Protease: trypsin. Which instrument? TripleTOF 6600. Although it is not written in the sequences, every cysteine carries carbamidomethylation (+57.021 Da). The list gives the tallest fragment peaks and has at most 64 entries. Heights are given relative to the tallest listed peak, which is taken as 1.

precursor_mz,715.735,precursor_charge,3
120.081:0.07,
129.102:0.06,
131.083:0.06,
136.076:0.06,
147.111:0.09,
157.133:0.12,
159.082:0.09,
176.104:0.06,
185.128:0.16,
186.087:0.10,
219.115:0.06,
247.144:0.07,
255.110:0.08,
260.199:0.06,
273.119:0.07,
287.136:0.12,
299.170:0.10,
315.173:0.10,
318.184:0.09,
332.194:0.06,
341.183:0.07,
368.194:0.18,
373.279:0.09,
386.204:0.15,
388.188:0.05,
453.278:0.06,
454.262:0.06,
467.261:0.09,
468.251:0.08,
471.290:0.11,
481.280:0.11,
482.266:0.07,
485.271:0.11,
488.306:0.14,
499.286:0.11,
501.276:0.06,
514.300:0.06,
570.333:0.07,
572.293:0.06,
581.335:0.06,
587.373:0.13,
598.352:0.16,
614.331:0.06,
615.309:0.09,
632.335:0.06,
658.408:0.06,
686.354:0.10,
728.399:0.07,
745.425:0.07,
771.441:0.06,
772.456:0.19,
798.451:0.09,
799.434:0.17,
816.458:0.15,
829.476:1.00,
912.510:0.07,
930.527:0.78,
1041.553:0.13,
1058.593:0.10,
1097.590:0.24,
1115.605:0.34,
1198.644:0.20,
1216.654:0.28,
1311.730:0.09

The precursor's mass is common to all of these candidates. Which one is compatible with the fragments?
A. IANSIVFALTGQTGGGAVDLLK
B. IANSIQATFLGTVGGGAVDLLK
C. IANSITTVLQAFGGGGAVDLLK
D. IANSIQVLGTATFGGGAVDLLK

(A)

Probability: 0.99
Fragment ions:
- y9, 829.48
- y10, 930.53
- y12, 1115.61
- y13, 1216.65
- y12-18, 1097.59
- b12-17, 1198.64
- y8, 772.46
- b4-18, 368.19
- b8-17, 799.43
- b6, 598.35
- b2, 185.13
- b8, 816.46
- b4, 386.20
- y4, 488.31
- y5, 587.37
- y11-17, 1041.55
- internal TGQ, 287.14
- a2, 157.13
- b5-18, 481.28
- a5, 471.29
- b5, 499.29
- b3, 299.17
- y11, 1058.59
- internal AN, 186.09
- y14-18, 1311.73
- b8-18, 798.45
- y3, 373.28
- y1, 147.11
- internal ANS-18, 255.11
- imm. F, 120.08
- b7, 745.43
- internal ANS, 273.12
- b7-17, 728.40
- internal VF, 247.14
- b5-17, 482.27
- b9-17, 912.51
- y2, 260.20
- y6, 658.41
- y1-18, 129.10
- b6-17, 581.34
- internal FAL, 332.19